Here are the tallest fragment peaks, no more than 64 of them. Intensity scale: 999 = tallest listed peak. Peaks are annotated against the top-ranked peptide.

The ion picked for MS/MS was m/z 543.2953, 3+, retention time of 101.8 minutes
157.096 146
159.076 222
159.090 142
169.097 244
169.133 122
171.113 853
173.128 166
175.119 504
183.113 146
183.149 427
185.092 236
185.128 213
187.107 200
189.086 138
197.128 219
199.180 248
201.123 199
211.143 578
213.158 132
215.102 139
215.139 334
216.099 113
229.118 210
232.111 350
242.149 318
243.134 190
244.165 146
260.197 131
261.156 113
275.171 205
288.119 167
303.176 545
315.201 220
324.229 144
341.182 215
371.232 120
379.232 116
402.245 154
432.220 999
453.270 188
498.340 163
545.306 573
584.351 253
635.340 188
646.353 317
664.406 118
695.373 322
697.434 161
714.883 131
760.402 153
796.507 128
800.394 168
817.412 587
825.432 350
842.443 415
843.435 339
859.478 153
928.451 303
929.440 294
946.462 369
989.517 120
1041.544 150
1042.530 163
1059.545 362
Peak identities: [(175.12, "y1 +R"), (303.18, "y3 +GA"), (432.22, "y4 +E"), (545.31, "y5 +I"), (646.35, "y6 +T"), (760.40, "y7 +N"), (817.41, "y8 +G"), (946.46, "y9 +E"), (1059.55, "y10 +L"), (635.34, "y12^2 +PL"), (171.11, "b2 +AV"), (800.39, "y8-NH3"), (928.45, "y9-H2O"), (929.44, "y9-NH3"), (1041.54, "y10-H2O"), (1042.53, "y10-NH3"), (341.18, "b4-H2O"), (664.41, "b7-H2O"), (244.17, "a3"), (157.10, "int SP-CO"), (173.13, "int VT-CO"), (183.11, "int VT-H2O"), (183.15, "int PL-CO"), (185.09, "int SP"), (189.09, "int TS"), (197.13, "int TI-H2O"), (201.12, "int VT"), (211.14, "int PL"), (215.14, "int TI"), (216.10, "int NT"), (243.13, "int LE"), (324.23, "int PLL"), (453.27, "int PLLE")]
Candidate peptides:
* AVTSPLLEGNTIEGAR | secure
PTMs: none | Precursor error: +3.9 ppm | Intensity explained: 62% | Bonds covered: 11 of 15 | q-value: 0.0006 | Protein: Cell division protein FtsZ (ftsZ, O66809) | Residues: 240-255 | Neutral mass: 1626.864 Da | Order taken from the database: A1-V2, T3-S4, P5-L6, G14-A15

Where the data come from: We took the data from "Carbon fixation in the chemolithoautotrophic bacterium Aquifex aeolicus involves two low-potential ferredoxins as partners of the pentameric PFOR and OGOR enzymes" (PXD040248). The material is from Aquifex aeolicus. Sample details: strain: VF5; material: cells; medium: SME mineral medium with thiosulfate under H2/CO2; time: late exponential phase; extract: total protein extract (5% SDS), S-Trap digestion. Proteolysis was carried out with trypsin. The mass spectrometer used was Q Exactive, with HCD as the fragmentation method.